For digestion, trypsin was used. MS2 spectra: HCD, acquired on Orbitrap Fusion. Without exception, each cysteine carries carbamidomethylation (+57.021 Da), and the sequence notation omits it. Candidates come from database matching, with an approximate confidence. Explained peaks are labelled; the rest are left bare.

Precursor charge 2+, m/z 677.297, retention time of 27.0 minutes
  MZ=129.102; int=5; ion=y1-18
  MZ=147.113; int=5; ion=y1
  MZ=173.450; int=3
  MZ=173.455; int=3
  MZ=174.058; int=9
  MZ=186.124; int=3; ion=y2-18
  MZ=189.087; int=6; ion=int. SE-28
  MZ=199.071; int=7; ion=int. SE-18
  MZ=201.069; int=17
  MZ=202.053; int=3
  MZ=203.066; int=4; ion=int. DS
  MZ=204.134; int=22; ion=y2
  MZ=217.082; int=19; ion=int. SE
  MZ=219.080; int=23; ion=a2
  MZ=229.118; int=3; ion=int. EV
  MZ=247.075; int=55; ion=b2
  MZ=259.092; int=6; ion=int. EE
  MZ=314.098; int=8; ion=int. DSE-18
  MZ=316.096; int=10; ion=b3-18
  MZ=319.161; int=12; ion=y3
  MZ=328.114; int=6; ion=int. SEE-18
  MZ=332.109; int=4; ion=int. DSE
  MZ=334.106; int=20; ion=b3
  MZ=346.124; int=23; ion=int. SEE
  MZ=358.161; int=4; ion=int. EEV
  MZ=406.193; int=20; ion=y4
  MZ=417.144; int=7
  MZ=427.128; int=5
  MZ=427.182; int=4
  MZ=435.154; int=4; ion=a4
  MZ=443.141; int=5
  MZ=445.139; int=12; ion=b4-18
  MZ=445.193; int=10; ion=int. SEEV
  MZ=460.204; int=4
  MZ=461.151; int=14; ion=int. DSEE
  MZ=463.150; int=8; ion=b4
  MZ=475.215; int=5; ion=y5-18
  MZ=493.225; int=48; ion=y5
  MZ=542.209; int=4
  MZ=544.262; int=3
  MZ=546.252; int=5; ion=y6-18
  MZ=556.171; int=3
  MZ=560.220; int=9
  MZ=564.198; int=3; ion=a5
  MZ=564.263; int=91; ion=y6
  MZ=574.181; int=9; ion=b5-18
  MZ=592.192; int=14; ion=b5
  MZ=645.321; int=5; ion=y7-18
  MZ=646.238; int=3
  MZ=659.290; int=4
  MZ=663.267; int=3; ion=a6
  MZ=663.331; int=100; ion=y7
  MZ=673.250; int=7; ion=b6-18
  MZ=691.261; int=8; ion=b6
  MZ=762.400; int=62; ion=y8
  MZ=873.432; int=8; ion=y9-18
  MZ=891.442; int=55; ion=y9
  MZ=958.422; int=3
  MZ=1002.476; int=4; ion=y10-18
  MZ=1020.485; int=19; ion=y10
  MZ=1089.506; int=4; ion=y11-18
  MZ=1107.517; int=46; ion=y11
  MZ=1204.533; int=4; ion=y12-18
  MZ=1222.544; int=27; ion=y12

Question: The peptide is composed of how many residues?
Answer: 13 amino acid residues.

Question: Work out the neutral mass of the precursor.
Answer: 1352.579 Da, i.e. (m/z − 1.00728) × 2.

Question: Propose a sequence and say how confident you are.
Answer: MDSEEVVASSDGK (0.99)

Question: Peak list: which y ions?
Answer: y1, y2, y3, y4, y5, y6, y7, y8, y9, y10, y11 and y12.

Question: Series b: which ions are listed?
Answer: b2, b3, b4, b5 and b6.

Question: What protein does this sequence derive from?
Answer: Periplasmic serine endoprotease (SMUL_1965, A0AA86ALV4, Sulfurospirillum multivorans), residues 366 to 378.

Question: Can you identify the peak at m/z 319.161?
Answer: For m/z 319.161, the assignment is y3: the last 3 residues (DGK), charge 1+.